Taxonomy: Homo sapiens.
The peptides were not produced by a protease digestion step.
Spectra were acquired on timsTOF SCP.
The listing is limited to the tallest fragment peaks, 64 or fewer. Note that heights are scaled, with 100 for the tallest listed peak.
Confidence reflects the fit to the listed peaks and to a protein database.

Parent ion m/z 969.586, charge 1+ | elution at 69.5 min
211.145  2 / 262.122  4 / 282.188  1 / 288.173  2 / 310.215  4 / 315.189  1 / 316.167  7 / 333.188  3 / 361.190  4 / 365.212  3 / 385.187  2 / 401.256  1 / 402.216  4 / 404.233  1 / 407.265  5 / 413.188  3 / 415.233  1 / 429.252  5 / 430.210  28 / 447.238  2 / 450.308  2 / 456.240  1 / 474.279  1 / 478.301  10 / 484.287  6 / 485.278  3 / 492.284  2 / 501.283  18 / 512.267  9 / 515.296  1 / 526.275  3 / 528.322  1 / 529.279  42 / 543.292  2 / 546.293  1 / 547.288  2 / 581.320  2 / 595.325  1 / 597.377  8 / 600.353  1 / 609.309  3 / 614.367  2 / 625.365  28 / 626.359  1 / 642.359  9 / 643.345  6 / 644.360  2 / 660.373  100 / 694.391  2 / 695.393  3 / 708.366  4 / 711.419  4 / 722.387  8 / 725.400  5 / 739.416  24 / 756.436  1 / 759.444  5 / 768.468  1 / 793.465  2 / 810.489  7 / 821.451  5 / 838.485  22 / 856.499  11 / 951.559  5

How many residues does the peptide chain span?
Number of residues: 9.

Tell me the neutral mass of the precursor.
Evaluating 1 × (m/z − 1.00728) gives 968.579 Da.

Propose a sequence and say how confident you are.
LPVPAFNVI
Confidence in the match: very high, 99%

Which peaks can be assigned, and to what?
211.145 = b2 | 262.122 = int(FN) | 310.215 = b3 | 316.167 = int(PAF) | 361.190 = int(FNV) | 407.265 = b4 | 415.233 = int(VPAF) | 430.210 = int(PAFN) | 450.308 = a5 | 474.279 = y4-H2O | 478.301 = b5 | 492.284 = y4 | 529.279 = int(PAFNV) | 546.293 = y5-NH3 | 597.377 = a6 | 625.365 = b6 | 626.359 = b6 13C | 643.345 = y6-NH3 | 660.373 = y6 | 711.419 = a7 | 722.387 = b7-NH3 | 739.416 = b7 | 759.444 = y7 | 810.489 = a8 | 821.451 = b8-NH3 | 838.485 = b8 | 856.499 = y8 | 951.559 = precursor-H2O

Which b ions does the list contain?
b2, b3, b4, b5, b6, b7 and b8.

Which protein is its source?
Gamma-enolase (ENO2, P09104), residues 145 to 153 (not unique: other genes encoding it, 2).

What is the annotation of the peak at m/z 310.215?
You are looking at b3 at m/z 310.215, which corresponds to the first 3 residues (LPV), charge 1+.